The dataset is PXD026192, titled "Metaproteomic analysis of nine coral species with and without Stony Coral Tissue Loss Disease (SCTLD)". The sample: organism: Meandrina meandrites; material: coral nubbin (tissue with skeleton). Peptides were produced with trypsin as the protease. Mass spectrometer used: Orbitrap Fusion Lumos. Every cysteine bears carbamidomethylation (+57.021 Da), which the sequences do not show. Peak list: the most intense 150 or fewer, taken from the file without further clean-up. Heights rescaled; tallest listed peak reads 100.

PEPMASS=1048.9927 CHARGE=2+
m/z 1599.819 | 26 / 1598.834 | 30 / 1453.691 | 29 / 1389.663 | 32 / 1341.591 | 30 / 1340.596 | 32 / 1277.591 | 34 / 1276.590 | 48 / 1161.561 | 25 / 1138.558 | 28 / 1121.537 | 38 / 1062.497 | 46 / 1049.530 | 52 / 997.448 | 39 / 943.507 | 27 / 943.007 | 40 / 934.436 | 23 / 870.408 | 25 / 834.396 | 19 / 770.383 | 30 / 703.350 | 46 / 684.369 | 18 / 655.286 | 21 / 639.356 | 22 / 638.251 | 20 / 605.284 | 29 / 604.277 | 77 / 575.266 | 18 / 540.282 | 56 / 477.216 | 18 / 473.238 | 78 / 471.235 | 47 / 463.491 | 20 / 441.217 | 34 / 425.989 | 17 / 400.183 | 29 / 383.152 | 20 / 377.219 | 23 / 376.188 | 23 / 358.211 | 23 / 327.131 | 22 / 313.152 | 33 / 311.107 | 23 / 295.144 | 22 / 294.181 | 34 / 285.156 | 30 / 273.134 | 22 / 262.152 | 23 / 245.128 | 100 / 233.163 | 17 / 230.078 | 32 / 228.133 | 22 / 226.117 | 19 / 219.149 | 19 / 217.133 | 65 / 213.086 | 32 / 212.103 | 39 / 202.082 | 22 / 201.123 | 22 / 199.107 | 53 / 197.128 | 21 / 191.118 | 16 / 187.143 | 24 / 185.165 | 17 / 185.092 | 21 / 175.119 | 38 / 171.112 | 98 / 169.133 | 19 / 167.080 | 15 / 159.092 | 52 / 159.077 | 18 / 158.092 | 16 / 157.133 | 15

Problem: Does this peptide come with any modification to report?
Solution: Yes. Modification entry: oxidation on M15.

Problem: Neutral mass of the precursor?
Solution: 2095.971 Da, where the mass equals 2 times (m/z − 1.00728).

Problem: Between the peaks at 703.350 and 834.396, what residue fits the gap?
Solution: Observed 131.046, residue mass 131.040, matched to methionine (M).

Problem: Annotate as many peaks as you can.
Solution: y2 294.181, y3 441.217, y4 604.277, y5 703.350, y6 834.396, y7 997.448, y10 1340.596, y11 1453.691, b2 171.112, b3 285.156, b4 400.183, y3-CH4SO 377.219, y4-CH4SO 540.282, y9-CH4SO 1161.561, y10-CH4SO 1276.590, b4-NH3 383.152, int NDP 327.131, int PFI 358.211, int FID 376.188, int DPFI 473.238, y4 iso1 605.284, y10-CH4SO iso1 1277.591, y10 iso1 1341.591

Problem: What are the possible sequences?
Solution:
#1 AVNDPFIDLDYMVYM(+15.99)FK 99%

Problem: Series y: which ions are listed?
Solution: y2, y3, y4, y5, y6, y7, y10 and y11.